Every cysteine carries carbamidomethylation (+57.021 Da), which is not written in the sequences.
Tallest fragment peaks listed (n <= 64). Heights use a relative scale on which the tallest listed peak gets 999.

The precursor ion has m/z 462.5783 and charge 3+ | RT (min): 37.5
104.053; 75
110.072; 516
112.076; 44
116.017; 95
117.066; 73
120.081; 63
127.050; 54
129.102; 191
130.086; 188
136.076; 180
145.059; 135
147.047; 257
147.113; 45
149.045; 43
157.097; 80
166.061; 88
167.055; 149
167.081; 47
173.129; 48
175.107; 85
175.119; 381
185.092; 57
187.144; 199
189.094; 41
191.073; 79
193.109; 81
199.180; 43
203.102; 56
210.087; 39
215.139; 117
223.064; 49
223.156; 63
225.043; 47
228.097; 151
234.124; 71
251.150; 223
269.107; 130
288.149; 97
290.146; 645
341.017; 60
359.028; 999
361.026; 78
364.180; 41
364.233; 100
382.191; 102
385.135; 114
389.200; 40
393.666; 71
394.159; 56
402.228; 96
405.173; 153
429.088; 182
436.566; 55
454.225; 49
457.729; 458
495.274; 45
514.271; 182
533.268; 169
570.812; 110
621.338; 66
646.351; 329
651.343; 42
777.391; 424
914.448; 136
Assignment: [+43.0058]-TTLLHMLKDDR
Confidence in the match: firm, 99%
Modified residues: carbamylation on the N-terminus; Molecular formula: C58H100N18O19S; Mass error: -0.2 ppm; Cleavages seen: 10 of 10; Neutral mass: 1384.713 Da
Peak labels:
* 104.053 = imm M
* 110.072 = imm H
* 117.066 = a1
* 145.059 = b1
* 175.119 = y1
* 187.144 = internal TL-CO
* 215.139 = internal TL
* 223.156 = internal LH-CO
* 228.097 = b2-H2O
* 251.150 = internal LH
* 269.107 = internal HM
* 290.146 = y2
* 364.233 = internal LLH
* 382.191 = internal LHM
* 389.200 = y6++
* 405.173 = y3
* 457.729 = y7++
* 495.274 = internal LLHM
* 514.271 = y8++
* 533.268 = y4
* 570.812 = y9++
* 621.338 = y10++
* 646.351 = y5
* 777.391 = y6
* 914.448 = y7

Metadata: The sample was prepared from Homo sapiens. Recorded for this sample: material: lung tissue; clinical group: lung squamous cell carcinoma tumor; method: label-free LC-MS/MS, Q Exactive, basic reversed-phase fractionation; fraction: bRPLC fraction 03. The proteins were cleaved with trypsin. Fragmentation = HCD.